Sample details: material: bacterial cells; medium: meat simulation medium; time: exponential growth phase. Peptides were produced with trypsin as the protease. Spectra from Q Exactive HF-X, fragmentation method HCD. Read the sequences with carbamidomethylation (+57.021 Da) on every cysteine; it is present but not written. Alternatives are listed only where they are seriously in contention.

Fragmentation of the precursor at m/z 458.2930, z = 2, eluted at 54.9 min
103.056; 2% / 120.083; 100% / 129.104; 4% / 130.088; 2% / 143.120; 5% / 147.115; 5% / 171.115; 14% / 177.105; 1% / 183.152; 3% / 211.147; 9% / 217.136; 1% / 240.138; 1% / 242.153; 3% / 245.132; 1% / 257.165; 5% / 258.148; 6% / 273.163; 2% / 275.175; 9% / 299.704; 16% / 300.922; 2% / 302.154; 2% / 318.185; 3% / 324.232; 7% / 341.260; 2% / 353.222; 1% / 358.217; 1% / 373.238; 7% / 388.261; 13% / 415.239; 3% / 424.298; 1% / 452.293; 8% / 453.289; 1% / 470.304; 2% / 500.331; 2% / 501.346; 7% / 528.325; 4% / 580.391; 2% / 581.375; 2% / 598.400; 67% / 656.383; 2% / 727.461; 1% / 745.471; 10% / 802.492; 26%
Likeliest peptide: LGFPLLQK [99%]
Formula: C45H74N10O10; Calculated monoisotopic mass: 914.5589 Da; Mass error: +13.6 ppm; Backbone bonds with an ion: 7 of 7; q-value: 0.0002
Peak identities: y1 +K 147.115, y2 +Q 275.175, y3 +L 388.261, y4 +L 501.346, y5 +P 598.400, y5(2+) 299.704, y6 +F 745.471, y6(2+) 373.238, y7 +G 802.492, b2 +LG 171.115, b3 +F 318.185, b4 +P 415.239, b5 +L 528.325, y1-H2O 129.104, y1-NH3 130.088, y2-H2O 257.165, y2-NH3 258.148, y5-NH3 581.375, a2 143.120, a5 500.331, internal PL-CO 183.152, internal PL 211.147, internal FP-CO 217.136, internal LQ 242.153, internal FP 245.132, internal GFP 302.154, internal PLL 324.232, internal FPL 358.217, internal PLLQ 452.293, immonium F 120.083